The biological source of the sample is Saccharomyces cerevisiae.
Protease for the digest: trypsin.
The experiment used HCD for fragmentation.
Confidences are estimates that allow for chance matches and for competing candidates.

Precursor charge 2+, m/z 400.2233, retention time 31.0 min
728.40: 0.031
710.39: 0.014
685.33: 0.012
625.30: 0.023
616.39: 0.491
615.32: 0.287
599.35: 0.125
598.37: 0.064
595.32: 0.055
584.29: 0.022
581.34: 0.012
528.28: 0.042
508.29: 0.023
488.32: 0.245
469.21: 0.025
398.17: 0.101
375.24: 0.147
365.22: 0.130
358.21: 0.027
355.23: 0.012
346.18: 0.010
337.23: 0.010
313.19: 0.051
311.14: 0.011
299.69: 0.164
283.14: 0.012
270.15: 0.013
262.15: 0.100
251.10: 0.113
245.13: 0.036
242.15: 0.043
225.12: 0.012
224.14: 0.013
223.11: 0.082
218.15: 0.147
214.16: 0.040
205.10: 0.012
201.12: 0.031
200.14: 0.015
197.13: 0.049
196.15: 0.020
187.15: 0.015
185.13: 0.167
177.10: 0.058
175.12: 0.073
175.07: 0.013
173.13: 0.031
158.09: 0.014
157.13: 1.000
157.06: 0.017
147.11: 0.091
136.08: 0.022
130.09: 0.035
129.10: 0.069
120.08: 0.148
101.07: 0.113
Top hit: ALSYFAK
Confidence: 95%
Modifications: none
Molecular formula: C39H58N8O10
Mass error: +5.6 ppm
Bond coverage: 6 of 6
Protein: Non-selective voltage-gated ion channel 1 (POR1, P04840)
Position in protein: 168-174
Precursor neutral mass: 798.432 Da
Peptide ends: one end was not made by the enzyme
Annotation: y1 = 147.11, y2 = 218.15, y3 = 365.22, y4 = 528.28, y5 = 615.32, y6 = 728.40, b2 = 185.13, y1-18 = 129.10, y1-17 = 130.09, y2-18 = 200.14, y2-17 = 201.12, y6-18 = 710.39, a2 = 157.13, int(SY-28) = 223.11, int(SY) = 251.10, int(YF-28) = 283.14, int(YF) = 311.14, int(SYF) = 398.17, int(SYFA) = 469.21, imm. F = 120.08, imm. Y = 136.08